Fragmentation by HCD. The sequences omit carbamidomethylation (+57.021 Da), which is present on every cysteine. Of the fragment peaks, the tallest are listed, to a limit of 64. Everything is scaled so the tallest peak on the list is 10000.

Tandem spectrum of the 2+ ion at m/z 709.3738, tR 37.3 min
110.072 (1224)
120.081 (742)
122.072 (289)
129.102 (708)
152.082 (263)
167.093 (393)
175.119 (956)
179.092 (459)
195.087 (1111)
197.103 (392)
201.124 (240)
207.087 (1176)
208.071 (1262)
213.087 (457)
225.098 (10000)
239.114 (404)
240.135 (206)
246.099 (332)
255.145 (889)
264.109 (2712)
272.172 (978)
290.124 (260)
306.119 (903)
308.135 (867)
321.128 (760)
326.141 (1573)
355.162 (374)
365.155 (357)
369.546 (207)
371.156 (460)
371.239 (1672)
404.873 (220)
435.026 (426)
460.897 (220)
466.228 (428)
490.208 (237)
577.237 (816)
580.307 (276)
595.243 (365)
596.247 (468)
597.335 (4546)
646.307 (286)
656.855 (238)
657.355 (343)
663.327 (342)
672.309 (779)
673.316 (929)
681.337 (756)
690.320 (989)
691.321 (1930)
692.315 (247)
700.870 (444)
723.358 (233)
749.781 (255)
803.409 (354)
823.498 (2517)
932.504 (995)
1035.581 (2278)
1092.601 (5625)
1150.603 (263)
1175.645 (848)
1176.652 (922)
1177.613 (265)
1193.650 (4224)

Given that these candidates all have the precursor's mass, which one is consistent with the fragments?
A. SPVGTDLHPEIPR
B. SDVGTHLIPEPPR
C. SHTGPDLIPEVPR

SHTGPDLIPEVPR, option C.

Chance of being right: 99%
Matched peaks: 110.07 -> H immonium | 175.12 -> y1 | 197.10 -> a2 | 207.09 -> b2-H2O | 213.09 -> int. PD | 225.10 -> b2 | 239.11 -> int. HT | 255.15 -> y2-NH3 | 272.17 -> y2 | 308.14 -> b3-H2O | 326.14 -> b3 | 365.16 -> b4-H2O | 371.16 -> int. TGPD | 371.24 -> y3 | 577.24 -> b6-H2O | 580.31 -> y5-NH3 | 595.24 -> b6 | 597.34 -> y5 | 656.86 -> y12-H2O^2+ | 657.36 -> y12-H2O^2+ iso1 | 690.32 -> b7-H2O | 803.41 -> b8-H2O | 823.50 -> y7 | 1035.58 -> y9 | 1092.60 -> y10 | 1175.65 -> y11-H2O | 1176.65 -> y11-H2O iso1 | 1193.65 -> y11